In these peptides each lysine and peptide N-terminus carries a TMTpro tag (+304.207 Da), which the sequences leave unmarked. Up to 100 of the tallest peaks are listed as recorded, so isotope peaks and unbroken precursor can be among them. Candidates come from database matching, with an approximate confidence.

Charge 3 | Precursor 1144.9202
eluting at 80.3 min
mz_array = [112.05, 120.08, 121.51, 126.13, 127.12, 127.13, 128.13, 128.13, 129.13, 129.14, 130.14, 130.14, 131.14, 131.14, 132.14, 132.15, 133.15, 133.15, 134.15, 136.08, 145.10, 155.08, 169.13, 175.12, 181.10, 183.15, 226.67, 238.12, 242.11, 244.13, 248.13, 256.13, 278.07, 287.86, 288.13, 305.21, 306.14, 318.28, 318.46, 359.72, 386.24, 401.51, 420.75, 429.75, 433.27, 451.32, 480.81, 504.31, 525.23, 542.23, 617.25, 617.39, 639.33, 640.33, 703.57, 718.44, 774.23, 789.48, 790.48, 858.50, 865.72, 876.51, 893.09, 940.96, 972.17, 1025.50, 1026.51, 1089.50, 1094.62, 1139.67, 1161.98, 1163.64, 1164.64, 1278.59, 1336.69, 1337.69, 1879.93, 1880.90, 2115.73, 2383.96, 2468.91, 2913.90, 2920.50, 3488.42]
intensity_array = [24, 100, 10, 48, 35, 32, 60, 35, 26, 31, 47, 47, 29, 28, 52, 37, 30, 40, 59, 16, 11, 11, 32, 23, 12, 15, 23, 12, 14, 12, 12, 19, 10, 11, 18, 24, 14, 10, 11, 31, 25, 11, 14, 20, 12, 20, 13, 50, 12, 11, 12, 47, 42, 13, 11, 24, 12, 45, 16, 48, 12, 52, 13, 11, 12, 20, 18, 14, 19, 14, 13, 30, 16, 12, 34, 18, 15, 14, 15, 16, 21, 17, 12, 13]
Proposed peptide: QALTASFASLPVPGTGETPTLGTLDFYM(+15.99)AR
P(correct): 90%
Lower-ranked matches: n/a
Modifications: oxidation on M28
Molecular formula: C148[13C]7H243N35[15N]2O48S
Calculated mass: 3431.7607 Da
Error: -6.4 ppm
Bond coverage: 9 of 29
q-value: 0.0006
Species: Homo sapiens
Neutral mass: 3431.739 Da
Residues the ladder does not order: F7-A8, S9-L21, G22-A29
Peak identities:
| m/z | ion |
|---|---|
| 175.12 | y1 |
| 1089.50 | y9 |
| 433.27 | b1 |
| 504.31 | b2 |
| 617.39 | b3 |
| 718.44 | b4 |
| 789.48 | b5 |
| 876.51 | b6 |
| 1094.62 | b8 |
| 639.33 | y5-CH4SO |
| 1025.50 | y9-CH4SO |
| 1336.69 | y12-CH4SO |
| 858.50 | b6-H2O |
| 1163.64 | b9-H2O |
| 238.12 | int PGT-H2O |
| 256.13 | int PGT |
| 288.13 | int ASF-H2O |
| 306.14 | int ASF |
| 120.08 | imm. F |
| 136.08 | imm. Y |
| 305.21 | tag ion |
| 126.13 | reporter |
| 127.12 | reporter |
| 127.13 | reporter |
| 128.13 | reporter |
| 128.13 | reporter |
| 129.13 | reporter |
| 129.14 | reporter |
| 130.14 | reporter |
| 130.14 | reporter |
| 131.14 | reporter |
| 131.14 | reporter |
| 132.14 | reporter |
| 132.15 | reporter |
| 133.15 | reporter |
| 133.15 | reporter |
| 134.15 | reporter |
| 640.33 | y5-CH4SO 13C |
| 790.48 | b5 13C |
| 1026.51 | y9-CH4SO 13C |
| 1164.64 | b9-H2O 13C |
| 1337.69 | y12-CH4SO 13C |

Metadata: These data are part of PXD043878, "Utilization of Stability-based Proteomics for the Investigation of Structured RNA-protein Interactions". Material from Homo sapiens was analysed. The sample: strain: LNCaP; material: nuclear lysate. Protease for the digest: trypsin. Which instrument and fragmentation? Orbitrap Exploris 480 and HCD.